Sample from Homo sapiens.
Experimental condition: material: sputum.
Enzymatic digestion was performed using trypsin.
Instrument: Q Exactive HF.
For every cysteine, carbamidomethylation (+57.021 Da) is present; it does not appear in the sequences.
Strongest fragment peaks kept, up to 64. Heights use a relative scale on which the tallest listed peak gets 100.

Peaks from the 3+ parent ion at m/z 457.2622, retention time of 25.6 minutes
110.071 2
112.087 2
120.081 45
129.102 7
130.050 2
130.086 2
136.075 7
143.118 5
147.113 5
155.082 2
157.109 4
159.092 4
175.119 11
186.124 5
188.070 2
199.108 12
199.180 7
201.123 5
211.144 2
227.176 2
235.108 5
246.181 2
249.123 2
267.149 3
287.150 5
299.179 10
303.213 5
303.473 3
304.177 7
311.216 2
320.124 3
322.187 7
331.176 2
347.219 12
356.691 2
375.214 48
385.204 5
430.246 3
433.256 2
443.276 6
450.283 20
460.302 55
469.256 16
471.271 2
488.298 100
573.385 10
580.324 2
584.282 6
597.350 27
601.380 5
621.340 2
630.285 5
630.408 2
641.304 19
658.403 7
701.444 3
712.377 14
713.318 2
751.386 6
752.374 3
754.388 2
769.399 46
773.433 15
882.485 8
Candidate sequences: {"RFALLGDFFRK": 0.99}
Modifications: none; Elemental formula: C66H100N18O14; Theoretical neutral mass: 1368.7666 Da; Explained intensity: 77%; Cleavages seen: 9 of 10; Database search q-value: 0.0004; Source protein: Cathelicidin antimicrobial peptide (CAMP, P49913); Taxon: Homo sapiens
Peak annotations:
y1	147.11
y2	303.21
y3	450.28
y4	597.35
y4++	299.18
y5	712.38
y5++	356.69
y6	769.40
y6++	385.20
y7	882.49
b2	304.18
b3	375.21
b4	488.30
b5	601.38
b6	658.40
b7	773.43
y1-H2O	129.10
y1-NH3	130.09
y3-NH3	433.26
y4-NH3	580.32
y6-H2O	751.39
y6-NH3	752.37
b2-NH3	287.15
b4-NH3	471.27
a3	347.22
a4	460.30
a5	573.39
a6	630.41
internal-LL-CO	199.18
internal-LL	227.18
internal-GDF	320.12
immonium R-NH3	112.09
immonium F	120.08